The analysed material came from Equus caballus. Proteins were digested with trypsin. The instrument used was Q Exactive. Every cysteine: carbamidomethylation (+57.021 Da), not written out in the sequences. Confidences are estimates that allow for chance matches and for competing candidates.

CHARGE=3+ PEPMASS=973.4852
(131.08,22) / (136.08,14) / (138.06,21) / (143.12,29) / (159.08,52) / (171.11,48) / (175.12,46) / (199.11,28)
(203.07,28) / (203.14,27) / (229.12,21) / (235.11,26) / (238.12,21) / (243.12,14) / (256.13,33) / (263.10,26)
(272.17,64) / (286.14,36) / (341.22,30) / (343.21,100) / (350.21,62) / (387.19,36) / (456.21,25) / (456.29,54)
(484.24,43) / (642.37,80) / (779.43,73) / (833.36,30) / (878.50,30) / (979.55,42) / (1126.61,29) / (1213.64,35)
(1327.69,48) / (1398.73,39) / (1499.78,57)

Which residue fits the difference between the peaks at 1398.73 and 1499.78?
The interval measures 101.05 and matches threonine (T), residue mass 101.05.

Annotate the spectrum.
175.12: y1 +R, 272.17: y2 +P, 343.21: y3 +A, 456.29: y4 +I, 642.37: y5 +W, 779.43: y6 +H, 878.50: y7 +V, 979.55: y8 +T, 1126.61: y9 +F, 1213.64: y10 +S, 1327.69: y11 +N, 1398.73: y12 +A, 1499.78: y13 +T, 159.08: b2 +TG, 387.19: b4 +LD, 456.21: b5-H2O, 131.08: a2, 143.12: int. GL-CO, 171.11: int. GL, 199.11: int. PT, 203.07: int. DS, 229.12: int. LD, 235.11: int. FS, 238.12: int. PTG-H2O, 256.13: int. PTG, 263.10: int. DF, 286.14: int. GLD, 484.24: int. PTGID

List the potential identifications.
TGLDSPTGIDFSDITANSFTVHWIAPR
How sure: 0.99

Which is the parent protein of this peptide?
Fibronectin (FN1, Q28377), residues 1447 to 1473.